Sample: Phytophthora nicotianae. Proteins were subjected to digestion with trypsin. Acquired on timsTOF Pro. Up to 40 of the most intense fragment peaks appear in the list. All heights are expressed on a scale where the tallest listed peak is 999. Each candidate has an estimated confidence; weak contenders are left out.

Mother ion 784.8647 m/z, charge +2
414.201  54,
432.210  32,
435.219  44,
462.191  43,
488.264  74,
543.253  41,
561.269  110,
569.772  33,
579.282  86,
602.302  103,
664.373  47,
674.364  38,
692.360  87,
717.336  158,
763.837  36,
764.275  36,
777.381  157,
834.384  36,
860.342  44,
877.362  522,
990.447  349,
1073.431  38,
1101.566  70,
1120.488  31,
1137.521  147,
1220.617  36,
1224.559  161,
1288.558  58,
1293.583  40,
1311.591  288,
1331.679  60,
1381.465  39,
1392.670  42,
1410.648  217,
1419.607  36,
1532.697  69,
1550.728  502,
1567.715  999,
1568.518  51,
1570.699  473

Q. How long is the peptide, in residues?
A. Length: 14 residues.

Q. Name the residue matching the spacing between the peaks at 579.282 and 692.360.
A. Difference 113.078, in line with leucine or isoleucine (L/I) (residue mass 113.084).

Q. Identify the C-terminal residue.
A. Arginine, i.e. R.

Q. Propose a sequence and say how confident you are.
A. SAVSSFIC(+57.02)DNGQQR
Est. probability: 99%
Could also be: nothing close

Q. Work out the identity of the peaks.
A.
488.26  y4+
602.30  y5+
717.34  y6+
877.36  y7+
990.45  y8+
1137.52  y9+
1224.56  y10+
1311.59  y11+
1410.65  y12+
432.21  b5+
579.28  b6+
692.36  b7+
860.34  y7-NH3+
1293.58  y11-H2O+
414.20  b5-H2O+
561.27  b6-H2O+
674.36  b7-H2O+
834.38  b8-H2O+
1120.49  b11-H2O+
664.37  a7+

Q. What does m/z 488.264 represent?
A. That's y4+ at m/z 488.264, in other words the last 4 residues (GQQR), charge 1+.

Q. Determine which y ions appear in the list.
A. y4, y5, y6, y7, y8, y9, y10, y11 and y12.

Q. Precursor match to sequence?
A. Computed m/z 784.8597, giving +6.3 ppm error.

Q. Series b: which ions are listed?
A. b5, b6 and b7.